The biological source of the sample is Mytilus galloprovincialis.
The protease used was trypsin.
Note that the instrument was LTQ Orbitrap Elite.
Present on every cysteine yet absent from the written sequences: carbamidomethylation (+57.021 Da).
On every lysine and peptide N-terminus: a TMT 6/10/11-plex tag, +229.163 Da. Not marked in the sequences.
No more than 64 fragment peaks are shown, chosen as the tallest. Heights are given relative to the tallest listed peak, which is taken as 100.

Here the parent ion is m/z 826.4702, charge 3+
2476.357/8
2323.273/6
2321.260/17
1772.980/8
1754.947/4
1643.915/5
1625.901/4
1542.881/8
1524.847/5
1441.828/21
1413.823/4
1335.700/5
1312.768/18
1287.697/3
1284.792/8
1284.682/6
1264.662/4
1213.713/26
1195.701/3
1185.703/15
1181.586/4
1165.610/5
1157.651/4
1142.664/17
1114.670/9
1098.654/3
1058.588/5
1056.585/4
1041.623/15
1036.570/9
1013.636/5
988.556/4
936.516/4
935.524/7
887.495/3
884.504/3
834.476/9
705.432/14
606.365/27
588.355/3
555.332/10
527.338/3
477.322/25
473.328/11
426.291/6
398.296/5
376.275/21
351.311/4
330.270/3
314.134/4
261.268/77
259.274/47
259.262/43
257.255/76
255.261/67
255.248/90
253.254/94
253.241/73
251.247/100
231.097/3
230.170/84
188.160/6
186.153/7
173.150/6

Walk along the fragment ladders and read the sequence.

The 3+ precursor at m/z 826.4702 corresponds to a neutral mass of 2476.389 Da.

For the y series, read from the C-terminus and start from water plus a proton (19.018):
y1 376.275: +357.257 = K(+229.16)
y2 477.322: +101.047 = T
y3 606.365: +129.043 = E
y4 705.432: +99.067 = V
y5 834.476: +129.044 = E
y6 935.524: +101.048 = T
y7 1036.570: +101.046 = T
y8 1165.610: +129.040 = E
y9 1264.662: +99.052 = V
y10 1335.700: +71.038 = A
Last y -> MH+ (whole peptide): 1141.70 = an open gap

b ladder, starting at 1.007 for a proton, read from the N-terminus:
b2 426.291: +425.284 = a gap that may be P + V, after taking off the terminal +229.16 (this step gives no order)
b3 555.332: +129.041 = E
b5 1041.623: +486.291 = a gap that may be E + K(+229.16) (this step gives no order)
b6 1142.664: +101.041 = T
b7 1213.713: +71.049 = A
b8 1312.768: +99.055 = V
b9 1441.828: +129.060 = E
b10 1542.881: +101.053 = T
b11 1643.915: +101.034 = T

From these steps alone: <gap 425.284>E<gap 486.291>TAVETTEVETK.

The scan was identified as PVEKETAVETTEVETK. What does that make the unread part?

- [TMT6plex]-PV: calculated 425.284, observed 425.284
- K[TMT6plex]E: calculated 486.300, observed 486.291
Its calculated mass is 2476.388 Da, and the precursor gives 2476.389.

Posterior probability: 99%
Marked peaks: intact tag = 230.170 | y1 = 376.275 | a2 = 398.296 | b2 = 426.291 | y2 = 477.322 | a3 = 527.338 | b3 = 555.332 | y3-18 = 588.355 | y3 = 606.365 | y4 = 705.432 | y5 = 834.476 | y6 = 935.524 | b13^2 = 936.516 | a5 = 1013.636 | y7 = 1036.570 | b5 = 1041.623 | b6 = 1142.664 | y8 = 1165.610 | b7-18 = 1195.701 | b7 = 1213.713 | y9 = 1264.662 | a8 = 1284.792 | b8 = 1312.768 | y10 = 1335.700 | a9 = 1413.823 | b9 = 1441.828 | b10-18 = 1524.847 | b10 = 1542.881 | b11-18 = 1625.901 | b11 = 1643.915 | b12-18 = 1754.947 | b12 = 1772.980